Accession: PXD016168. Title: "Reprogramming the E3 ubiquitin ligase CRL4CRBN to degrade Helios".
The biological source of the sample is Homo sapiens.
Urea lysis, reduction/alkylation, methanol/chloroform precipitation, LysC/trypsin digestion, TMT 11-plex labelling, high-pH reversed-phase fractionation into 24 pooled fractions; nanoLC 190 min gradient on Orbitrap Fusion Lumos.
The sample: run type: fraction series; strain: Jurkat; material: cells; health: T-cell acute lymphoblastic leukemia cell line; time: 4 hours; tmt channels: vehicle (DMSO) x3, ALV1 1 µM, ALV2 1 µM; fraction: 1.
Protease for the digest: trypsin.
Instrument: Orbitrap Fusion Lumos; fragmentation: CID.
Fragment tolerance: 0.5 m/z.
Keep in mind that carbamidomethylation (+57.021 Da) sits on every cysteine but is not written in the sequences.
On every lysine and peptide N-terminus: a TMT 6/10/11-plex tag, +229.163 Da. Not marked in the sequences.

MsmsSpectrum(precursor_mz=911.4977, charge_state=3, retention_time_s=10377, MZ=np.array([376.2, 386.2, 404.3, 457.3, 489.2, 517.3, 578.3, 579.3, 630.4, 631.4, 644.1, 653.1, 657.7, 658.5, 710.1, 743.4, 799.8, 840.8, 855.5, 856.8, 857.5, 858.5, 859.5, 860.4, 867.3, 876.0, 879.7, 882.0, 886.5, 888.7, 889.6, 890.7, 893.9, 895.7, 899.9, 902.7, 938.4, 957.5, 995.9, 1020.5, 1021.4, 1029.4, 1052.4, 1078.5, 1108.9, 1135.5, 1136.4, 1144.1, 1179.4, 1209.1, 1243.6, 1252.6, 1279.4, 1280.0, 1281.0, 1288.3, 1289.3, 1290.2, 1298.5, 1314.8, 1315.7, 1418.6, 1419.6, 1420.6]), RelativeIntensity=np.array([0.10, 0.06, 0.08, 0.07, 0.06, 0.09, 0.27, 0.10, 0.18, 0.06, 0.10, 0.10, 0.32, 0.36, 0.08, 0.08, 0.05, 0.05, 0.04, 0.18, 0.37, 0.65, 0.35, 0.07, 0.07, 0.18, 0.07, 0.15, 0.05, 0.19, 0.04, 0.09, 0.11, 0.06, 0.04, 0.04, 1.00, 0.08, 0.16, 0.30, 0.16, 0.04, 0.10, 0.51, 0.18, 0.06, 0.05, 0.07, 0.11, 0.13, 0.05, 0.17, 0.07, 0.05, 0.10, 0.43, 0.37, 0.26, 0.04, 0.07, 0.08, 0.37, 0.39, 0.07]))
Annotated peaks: 578.3 [y3], 1020.5 [y7], 1135.5 [y8], 1418.6 [y10], 710.1 [y10^2], 888.7 [y11^2], 938.4 [y12^2], 995.9 [y13^2], 1052.4 [y14^2], 1108.9 [y15^2], 1209.1 [y17^2], 404.3 [b2], 517.3 [b3], 630.4 [b4], 743.4 [b5], 858.5 [b6], 957.5 [b7], 1314.8 [b8], 657.7 [b8^2], 856.8 [b11^2], 1078.5 [b15^2], 1144.1 [b16^2], 1179.4 [b17^2], 386.2 [b2-H2O], 489.2 [a3], 376.2 [y1 or a2], 579.3 [y3 M+1], 631.4 [b4 M+1], 859.5 [b6 M+1], 1021.4 [y7 M+1], 1419.6 [y10 M+1]
Ranked matches:
  SSILLDVKPWDDETD[Dehydrated]MAK, 0.45
  SSILLDVKPWDDET[Dehydrated]DMAK, 0.20
  SSILLDVKPWDD[Dehydrated]ETDMAK, 0.15
  SSILLDVKPWDDE[Dehydrated]TDMAK, 0.05
Protein match: Elongation factor 1-beta (EEF1B2, P24534)
Location: 140-157
Observed mass: 2731.471 Da